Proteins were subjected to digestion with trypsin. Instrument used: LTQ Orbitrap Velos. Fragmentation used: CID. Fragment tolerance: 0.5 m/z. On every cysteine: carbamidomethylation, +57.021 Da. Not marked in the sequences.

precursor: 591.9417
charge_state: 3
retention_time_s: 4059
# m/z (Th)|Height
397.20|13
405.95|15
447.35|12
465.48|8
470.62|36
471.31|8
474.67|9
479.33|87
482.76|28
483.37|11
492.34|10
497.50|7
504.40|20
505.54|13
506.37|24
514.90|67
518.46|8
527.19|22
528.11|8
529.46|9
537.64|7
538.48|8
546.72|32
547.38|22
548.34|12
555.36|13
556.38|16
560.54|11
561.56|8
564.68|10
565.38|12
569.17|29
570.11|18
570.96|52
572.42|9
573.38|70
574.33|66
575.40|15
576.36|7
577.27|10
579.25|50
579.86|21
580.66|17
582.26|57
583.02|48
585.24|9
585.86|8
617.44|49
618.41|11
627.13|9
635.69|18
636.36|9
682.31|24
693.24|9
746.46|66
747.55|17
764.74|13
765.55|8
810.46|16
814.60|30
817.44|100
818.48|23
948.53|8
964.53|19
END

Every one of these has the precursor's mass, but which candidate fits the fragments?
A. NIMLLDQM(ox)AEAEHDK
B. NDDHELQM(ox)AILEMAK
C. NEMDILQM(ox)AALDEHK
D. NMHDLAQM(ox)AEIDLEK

Which one? D, NMHDLAQM(ox)AEIDLEK. For the b and y ions, the match counts are 4 for A, 2 for B, 6 for C and 18 for D.

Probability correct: 0.99
Peak annotations: 405.95 [b7 2+], 479.33 [b8 2+], 482.76 [y8 2+], 504.40 [y4], 514.90 [b9 2+], 546.72 [y9 2+], 579.25 [b10 2+], 582.26 [y10 2+], 617.44 [y5], 618.41 [y5 iso1], 682.31 [b6], 746.46 [y6], 747.55 [y6 iso1], 810.46 [b7], 814.60 [b14 2+], 817.44 [y7], 818.48 [y7 iso1], 964.53 [y8]